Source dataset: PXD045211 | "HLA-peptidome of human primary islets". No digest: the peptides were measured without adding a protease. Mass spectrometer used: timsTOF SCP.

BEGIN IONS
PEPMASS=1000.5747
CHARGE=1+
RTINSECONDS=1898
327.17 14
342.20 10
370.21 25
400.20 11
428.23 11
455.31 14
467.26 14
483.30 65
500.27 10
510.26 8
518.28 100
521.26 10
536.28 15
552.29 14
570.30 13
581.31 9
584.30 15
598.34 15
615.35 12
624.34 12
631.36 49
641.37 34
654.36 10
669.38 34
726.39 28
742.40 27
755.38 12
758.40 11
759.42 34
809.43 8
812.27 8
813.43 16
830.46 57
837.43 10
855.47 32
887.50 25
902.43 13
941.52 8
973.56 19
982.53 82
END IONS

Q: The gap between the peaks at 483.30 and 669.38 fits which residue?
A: Observed difference: 186.08. Matching residue: tryptophan (W). Residue mass: 186.08.

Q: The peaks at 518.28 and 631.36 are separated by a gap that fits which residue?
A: With a residue mass of 113.08, leucine or isoleucine (L/I) matches the gap of 113.08.

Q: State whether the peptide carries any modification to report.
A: Nope.

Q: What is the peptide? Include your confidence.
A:
* AVAQLWGQK: 0.99

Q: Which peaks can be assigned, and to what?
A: 370.21 (b4); 428.23 (QLW internal); 455.31 (a5); 483.30 (b5); 500.27 (y4-18); 518.28 (y4); 631.36 (y5); 641.37 (a6); 669.38 (b6); 726.39 (b7); 742.40 (y6-17); 759.42 (y6); 813.43 (y7-17); 830.46 (y7); 837.43 (b8-17)

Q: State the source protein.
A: ETS-related transcription factor Elf-3 (ELF3, P78545), residues 310 to 318.

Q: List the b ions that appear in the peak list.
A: b4, b5, b6 and b7.